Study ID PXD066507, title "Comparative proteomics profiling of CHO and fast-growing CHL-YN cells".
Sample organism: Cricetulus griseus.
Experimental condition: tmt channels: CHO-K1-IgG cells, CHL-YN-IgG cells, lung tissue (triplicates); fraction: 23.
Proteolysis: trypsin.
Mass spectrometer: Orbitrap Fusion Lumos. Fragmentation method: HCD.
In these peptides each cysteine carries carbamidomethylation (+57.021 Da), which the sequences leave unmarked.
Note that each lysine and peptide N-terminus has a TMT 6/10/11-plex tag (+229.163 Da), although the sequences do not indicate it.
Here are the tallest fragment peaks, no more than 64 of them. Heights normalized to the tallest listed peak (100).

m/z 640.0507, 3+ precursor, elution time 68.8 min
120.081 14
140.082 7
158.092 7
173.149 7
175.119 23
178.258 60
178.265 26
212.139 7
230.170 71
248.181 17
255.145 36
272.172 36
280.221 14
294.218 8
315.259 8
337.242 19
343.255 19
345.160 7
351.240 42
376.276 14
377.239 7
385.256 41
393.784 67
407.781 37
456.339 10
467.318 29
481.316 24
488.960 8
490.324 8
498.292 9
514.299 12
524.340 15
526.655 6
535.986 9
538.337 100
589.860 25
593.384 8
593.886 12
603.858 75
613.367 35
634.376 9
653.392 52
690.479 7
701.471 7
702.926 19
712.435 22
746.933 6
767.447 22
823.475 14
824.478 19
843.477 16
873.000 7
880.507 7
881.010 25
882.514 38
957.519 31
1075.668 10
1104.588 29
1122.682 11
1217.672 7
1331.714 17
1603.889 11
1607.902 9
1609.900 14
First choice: KNLFNMVVEIPR - confident, 99%
PTMs: only the fixed ones
Calculated monoisotopic mass: 1917.1276 Da
Precursor mass error: +1.4 ppm
Share of listed intensity explained: 58%
Backbone bonds with an ion: 11 of 11
Protein match: inorganic diphosphatase (LOC100756805, A0A8C2M1F1)
Observed mass: 1917.130 Da
Peak annotations:
120.081 14 imm(F)
140.082 7 ?
158.092 7 y1-NH3
173.149 7 ?
175.119 23 y1
178.258 60 ?
178.265 26 ?
212.139 7 ?
230.170 71 cleaved tag
248.181 17 ?
255.145 36 y2-NH3
272.172 36 y2
280.221 14 ?
294.218 8 b1++
315.259 8 ?
337.242 19 ?
343.255 19 ?
345.160 7 int NMV
351.240 42 b2++
376.276 14 ?
377.239 7 ?
385.256 41 y3
393.784 67 ?
407.781 37 b3++
456.339 10 ?
467.318 29 ?
481.316 24 b4++
488.960 8 ?
490.324 8 ?
498.292 9 ?
514.299 12 y4
524.340 15 ?
526.655 6 ?
535.986 9 ?
538.337 100 b5++
589.860 25 ?
593.384 8 ?
593.886 12 ?
603.858 75 b6++
613.367 35 y5
634.376 9 prec-NH3+++
653.392 52 b7++
690.479 7 ?
701.471 7 b2
702.926 19 b8++
712.435 22 y6
746.933 6 ?
767.447 22 b9++
823.475 14 ?
824.478 19 ?
843.477 16 y7
873.000 7 ?
880.507 7 ?
881.010 25 ?
882.514 38 ?
957.519 31 y8
1075.668 10 b5
1104.588 29 y9
1122.682 11 ?
1217.672 7 y10
1331.714 17 y11
1603.889 11 ?
1607.902 9 ?
1609.900 14 ?